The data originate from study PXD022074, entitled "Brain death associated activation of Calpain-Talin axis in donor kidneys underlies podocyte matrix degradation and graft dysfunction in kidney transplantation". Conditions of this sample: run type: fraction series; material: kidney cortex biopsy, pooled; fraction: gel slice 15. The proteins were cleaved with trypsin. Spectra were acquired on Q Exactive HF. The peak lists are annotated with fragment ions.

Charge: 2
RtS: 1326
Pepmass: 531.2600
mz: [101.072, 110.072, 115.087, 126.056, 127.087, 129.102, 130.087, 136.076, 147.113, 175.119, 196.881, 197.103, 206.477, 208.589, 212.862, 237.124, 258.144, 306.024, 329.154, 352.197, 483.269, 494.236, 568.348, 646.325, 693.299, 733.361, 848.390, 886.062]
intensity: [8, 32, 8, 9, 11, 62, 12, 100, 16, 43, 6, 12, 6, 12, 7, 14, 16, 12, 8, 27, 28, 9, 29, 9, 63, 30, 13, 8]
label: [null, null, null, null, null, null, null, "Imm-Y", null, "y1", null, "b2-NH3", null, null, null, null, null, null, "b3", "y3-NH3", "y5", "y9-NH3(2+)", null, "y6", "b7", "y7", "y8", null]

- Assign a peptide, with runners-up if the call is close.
  GRDSYGGPPR
Certainty: 0.99
Not ruled out: none found